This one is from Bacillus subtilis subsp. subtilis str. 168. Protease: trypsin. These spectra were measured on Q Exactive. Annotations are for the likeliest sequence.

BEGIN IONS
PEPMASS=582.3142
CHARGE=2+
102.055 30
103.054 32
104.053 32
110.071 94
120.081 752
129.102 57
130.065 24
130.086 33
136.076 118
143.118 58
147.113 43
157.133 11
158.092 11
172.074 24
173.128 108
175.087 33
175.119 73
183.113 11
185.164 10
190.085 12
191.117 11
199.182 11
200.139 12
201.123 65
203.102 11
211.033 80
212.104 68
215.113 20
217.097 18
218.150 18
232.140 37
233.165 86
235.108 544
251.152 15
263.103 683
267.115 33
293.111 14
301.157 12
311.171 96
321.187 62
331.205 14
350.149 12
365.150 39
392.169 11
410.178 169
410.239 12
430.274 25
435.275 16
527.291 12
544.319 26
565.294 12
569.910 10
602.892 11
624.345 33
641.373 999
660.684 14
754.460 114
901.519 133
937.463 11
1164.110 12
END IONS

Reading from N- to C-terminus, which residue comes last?
Arginine, i.e. R.

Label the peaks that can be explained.
175.119 y1 +R; 232.140 y2 +G; 331.205 y3 +V; 430.274 y4 +V; 544.319 y5 +N; 641.373 y6 +P; 321.187 y6²⁺; 754.460 y7 +I; 901.519 y8 +F; 263.103 b2 +DF; 410.178 b3 +F; 158.092 y1-NH3; 215.113 y2-NH3; 527.291 y5-NH3; 624.345 y6-NH3; 235.108 a2; 212.104 int. PN; 311.171 int. PNV; 410.239 int. PNVV; 120.081 imm. F

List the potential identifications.
#1 DFFIPNVVGR (prob. 99%)

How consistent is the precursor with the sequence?
Error +0.3 ppm vs. calculated m/z 582.3140.